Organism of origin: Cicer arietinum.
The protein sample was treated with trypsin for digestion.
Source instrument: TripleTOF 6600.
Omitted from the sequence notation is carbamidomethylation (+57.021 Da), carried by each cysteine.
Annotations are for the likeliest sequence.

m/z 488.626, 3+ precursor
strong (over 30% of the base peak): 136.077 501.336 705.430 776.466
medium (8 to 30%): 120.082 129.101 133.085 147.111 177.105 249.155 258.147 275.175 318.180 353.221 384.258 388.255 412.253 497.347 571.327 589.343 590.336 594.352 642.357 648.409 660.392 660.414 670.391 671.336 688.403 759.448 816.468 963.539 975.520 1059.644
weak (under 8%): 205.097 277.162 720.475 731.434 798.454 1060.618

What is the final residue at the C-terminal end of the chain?
K (lysine).

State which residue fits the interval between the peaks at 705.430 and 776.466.
They sit 71.036 apart, and that matches alanine (A) (residue mass 71.037).

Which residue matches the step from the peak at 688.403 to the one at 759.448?
Between the peaks lies a gap of 71.045, matching alanine (A), for which the residue mass is 71.037.

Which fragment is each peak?
147.111: y1
275.175: y2
388.255: y3
501.336: y4
648.409: y5
705.430: y6
353.221: y6^2+
776.466: y7
594.352: y11^2+
589.343: b5
688.403: b6
759.448: b7
816.468: b8
963.539: b9
129.101: y1-H2O
258.147: y2-NH3
571.327: b5-H2O
670.391: b6-H2O
798.454: b8-H2O
249.155: a2
205.097: int(GF)
318.180: int(GFL)
412.253: int(KPSV)
120.082: F immonium
136.077: Y immonium

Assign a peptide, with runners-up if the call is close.
YLKPSVAGFLLQK, 99%

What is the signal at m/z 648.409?
m/z 648.409 is labelled y5, which refers to the last 5 residues (FLLQK), charge 1+.

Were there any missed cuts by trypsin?
Zero.

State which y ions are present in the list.
y1, y2, y3, y4, y5, y6, y7 and y11.

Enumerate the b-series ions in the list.
b5, b6, b7, b8 and b9.